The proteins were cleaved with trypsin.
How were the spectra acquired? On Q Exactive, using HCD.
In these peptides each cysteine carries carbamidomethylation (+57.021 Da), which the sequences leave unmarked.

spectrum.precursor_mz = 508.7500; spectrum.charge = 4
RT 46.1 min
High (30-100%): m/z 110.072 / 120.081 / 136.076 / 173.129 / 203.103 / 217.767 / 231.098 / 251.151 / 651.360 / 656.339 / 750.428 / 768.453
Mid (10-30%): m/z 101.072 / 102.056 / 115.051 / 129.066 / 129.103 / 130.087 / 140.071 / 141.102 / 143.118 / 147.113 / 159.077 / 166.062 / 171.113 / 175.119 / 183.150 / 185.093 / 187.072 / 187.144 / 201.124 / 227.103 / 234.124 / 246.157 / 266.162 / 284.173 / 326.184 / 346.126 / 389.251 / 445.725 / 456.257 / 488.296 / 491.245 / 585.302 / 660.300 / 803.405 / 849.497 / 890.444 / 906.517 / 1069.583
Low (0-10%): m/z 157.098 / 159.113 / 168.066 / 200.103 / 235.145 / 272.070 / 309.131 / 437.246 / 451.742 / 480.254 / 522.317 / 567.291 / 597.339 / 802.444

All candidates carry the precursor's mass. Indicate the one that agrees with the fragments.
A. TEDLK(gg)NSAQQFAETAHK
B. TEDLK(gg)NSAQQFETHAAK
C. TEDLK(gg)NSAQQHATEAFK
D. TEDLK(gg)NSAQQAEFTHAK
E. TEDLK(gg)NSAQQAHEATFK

The answer is TEDLK(gg)NSAQQFAETAHK, option A.

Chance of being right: 99%
Marked peaks: 101.072 is immonium Q | 102.056 is immonium E | 110.072 is immonium H | 120.081 is immonium F | 129.103 is y1-18 | 130.087 is y1-17 | 147.113 is y1 | 203.103 is a2 | 231.098 is b2 | 266.162 is y2-18 | 284.173 is y2 | 346.126 is b3 | 456.257 is y4 | 567.291 is y5-18 | 585.302 is y5 | 656.339 is y6 | 803.405 is y7